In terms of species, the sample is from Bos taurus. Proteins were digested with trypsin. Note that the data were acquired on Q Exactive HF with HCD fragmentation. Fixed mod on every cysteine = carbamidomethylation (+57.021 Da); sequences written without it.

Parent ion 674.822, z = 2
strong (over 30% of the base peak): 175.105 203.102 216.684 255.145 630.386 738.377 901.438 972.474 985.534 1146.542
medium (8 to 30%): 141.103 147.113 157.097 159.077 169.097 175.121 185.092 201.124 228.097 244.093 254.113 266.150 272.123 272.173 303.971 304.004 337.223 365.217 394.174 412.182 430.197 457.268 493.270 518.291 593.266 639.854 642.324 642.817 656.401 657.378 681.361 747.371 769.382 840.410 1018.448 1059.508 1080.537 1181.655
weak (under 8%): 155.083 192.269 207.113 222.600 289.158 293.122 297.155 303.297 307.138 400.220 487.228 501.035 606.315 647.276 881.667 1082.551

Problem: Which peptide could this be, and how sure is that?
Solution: TTSSAYGYTLER, probability 0.99

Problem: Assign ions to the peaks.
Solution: 175.121 is y1+, 518.291 is y4+, 681.361 is y5+, 738.377 is y6+, 901.438 is y7+, 972.474 is y8+, 1059.508 is y9+, 1146.542 is y10+, 203.102 is b2+, 400.220 is y3-NH3+, 185.092 is b2-H2O+, 272.123 is b3-H2O+, 430.197 is b5-H2O+, 175.105 is a2+, 159.077 is int. SA

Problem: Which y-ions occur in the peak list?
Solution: y1, y4, y5, y6, y7, y8, y9 and y10.

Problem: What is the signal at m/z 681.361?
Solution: Peak m/z 681.361 -> y5+: the last 5 residues (YTLER), charge 1+.

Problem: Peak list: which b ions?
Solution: b2.